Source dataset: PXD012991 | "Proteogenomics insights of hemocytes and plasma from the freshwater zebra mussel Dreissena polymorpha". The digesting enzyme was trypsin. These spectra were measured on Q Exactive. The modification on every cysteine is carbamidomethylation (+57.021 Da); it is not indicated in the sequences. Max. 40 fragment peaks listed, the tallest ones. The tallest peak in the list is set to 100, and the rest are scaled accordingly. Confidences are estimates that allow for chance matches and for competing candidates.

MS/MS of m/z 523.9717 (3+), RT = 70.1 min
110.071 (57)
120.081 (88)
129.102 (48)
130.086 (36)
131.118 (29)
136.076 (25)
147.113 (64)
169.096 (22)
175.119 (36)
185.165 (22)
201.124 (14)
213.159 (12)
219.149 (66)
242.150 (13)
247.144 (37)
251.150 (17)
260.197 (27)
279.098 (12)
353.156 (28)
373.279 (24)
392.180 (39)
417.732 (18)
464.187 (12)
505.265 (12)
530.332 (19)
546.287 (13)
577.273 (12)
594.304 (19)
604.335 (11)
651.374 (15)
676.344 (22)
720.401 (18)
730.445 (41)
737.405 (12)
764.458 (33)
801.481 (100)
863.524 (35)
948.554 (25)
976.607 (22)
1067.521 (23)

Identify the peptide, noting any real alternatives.
IQTNHLVLYDLIK, 0.99

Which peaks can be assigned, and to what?
147.113 -> y1+, 110.071 -> imm(H), 129.102 -> y1-H2O+, 392.180 -> LYD internal, 130.086 -> y1-NH3+, 863.524 -> y7+, 764.458 -> y6+, 353.156 -> TNH internal, 260.197 -> y2+, 136.076 -> imm(Y), 373.279 -> y3+, 976.607 -> y8+, 594.304 -> b5+, 720.401 -> y12-NH3++, 651.374 -> y5+, 242.150 -> b2+, 577.273 -> b5-NH3+, 505.265 -> LYDL internal

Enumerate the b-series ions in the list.
b2 and b5.